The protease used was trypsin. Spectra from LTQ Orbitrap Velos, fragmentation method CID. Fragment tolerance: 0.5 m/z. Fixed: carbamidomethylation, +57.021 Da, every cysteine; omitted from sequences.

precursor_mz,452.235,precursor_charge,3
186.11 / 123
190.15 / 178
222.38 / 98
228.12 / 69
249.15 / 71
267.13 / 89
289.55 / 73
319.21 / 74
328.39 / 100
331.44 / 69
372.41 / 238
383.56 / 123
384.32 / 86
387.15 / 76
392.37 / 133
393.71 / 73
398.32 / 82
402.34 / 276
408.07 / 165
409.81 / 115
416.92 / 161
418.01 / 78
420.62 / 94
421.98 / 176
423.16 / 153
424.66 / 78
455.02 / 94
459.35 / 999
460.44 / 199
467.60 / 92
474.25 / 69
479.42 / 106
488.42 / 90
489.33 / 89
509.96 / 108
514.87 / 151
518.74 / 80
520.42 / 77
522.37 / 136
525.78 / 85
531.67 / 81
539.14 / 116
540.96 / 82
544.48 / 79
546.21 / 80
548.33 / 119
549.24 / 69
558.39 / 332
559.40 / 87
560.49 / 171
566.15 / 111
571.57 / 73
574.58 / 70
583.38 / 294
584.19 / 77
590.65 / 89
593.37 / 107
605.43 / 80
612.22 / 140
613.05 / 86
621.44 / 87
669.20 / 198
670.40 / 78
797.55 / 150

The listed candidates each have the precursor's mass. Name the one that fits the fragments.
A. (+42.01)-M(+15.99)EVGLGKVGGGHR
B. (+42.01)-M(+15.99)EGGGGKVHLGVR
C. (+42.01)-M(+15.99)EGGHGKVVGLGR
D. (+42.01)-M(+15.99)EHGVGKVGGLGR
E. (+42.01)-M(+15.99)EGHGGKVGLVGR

D fits best. Matching b and y ions: 9 for A, 8 for B, 7 for C, 14 for D and 9 for E.

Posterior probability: 99%
Fragment annotation: 190.15: b1; 319.21: b2; 372.41: y8++; 402.34: y4; 421.98: y9++; 459.35: y5; 460.44: y5 iso1; 558.39: y6; 559.40: y6 iso1; 574.58: y12-H2O++; 583.38: y12++; 612.22: b5